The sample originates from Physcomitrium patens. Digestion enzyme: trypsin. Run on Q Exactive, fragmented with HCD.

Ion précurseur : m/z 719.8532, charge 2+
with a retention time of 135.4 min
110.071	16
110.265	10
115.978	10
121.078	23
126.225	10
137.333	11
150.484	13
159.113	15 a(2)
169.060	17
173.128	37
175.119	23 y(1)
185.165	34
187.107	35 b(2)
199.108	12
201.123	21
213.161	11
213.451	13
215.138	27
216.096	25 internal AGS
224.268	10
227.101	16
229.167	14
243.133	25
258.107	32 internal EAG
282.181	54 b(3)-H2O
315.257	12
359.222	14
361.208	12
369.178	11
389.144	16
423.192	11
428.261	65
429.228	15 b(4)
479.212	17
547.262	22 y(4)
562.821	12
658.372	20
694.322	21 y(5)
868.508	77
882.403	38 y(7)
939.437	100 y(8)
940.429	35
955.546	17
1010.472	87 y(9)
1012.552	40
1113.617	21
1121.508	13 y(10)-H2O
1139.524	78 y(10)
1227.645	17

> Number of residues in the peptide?
13 amino acid residues.

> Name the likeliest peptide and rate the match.
VSIEAGSTFGWER
Match confidence: 99%
Looks chimeric with: VLNTGSPIMVPVGR, 2+, precursor 720.41. Ions: 213.161: b(2) | 428.261: y(4) | 658.372: y(6) | 868.508: y(8) | 955.546: y(9) | 1012.552: b(10) | 1227.645: y(12)